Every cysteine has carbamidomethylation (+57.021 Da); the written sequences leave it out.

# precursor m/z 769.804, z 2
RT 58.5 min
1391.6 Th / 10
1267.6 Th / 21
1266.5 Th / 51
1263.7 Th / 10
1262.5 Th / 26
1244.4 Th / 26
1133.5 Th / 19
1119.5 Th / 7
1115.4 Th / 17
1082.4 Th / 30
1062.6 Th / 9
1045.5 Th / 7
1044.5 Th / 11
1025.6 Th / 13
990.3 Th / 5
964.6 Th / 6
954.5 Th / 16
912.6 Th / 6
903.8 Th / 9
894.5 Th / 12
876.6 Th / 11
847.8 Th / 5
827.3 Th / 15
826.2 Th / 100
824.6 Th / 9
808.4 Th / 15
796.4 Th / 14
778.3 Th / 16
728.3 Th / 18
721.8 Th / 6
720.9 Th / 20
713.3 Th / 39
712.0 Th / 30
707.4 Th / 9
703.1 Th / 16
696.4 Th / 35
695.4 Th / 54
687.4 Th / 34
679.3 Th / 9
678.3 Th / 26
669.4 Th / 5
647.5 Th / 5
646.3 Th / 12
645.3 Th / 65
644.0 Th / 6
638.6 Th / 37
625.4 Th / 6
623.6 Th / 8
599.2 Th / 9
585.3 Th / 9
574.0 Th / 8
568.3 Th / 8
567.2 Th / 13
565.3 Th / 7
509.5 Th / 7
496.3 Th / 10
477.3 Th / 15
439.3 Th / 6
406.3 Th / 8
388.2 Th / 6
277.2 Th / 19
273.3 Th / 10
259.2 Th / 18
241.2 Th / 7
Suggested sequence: GNTPSGAQT(ph)PAAEEE, near certain, 99%
Chemical formula: C58H92N17O30P; Matched intensity: 59%; Cleavages seen: 9 of 14; Species: Schizosaccharomyces pombe; Observed mass: 1537.593 Da; Stretches of unproven order: G1-T3, P4-S5, G6-A7, P10-A11
Fragment annotation: 273.3 is b3, 277.2 is y2, 388.2 is y3-H2O, 439.3 is b5-H2O, 477.3 is y4, 567.2 is b7-H2O, 585.3 is b7, 645.3 is y6, 646.3 is y6 iso1, 695.4 is b8-H2O, 713.3 is b8, 720.9 is p-H3PO4^2+, 728.3 is y7-H3PO4, 796.4 is b9-H3PO4, 826.2 is y7, 827.3 is y7 iso1, 894.5 is b9, 964.6 is b11-H3PO4, 1044.5 is b11-H2O, 1082.4 is y10, 1115.4 is b12-H2O, 1133.5 is b12, 1244.4 is b13-H2O, 1262.5 is b13, 1263.7 is b13 iso1, 1266.5 is y12, 1267.6 is y12 iso1, 1391.6 is b14

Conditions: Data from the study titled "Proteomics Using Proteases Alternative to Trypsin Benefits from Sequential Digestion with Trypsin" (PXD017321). In terms of species, the sample is from Schizosaccharomyces pombe OY26. Instrument and fragmentation method: LTQ Orbitrap Elite, CID. Fragment masses are of low resolution, good to about 0.5 m/z.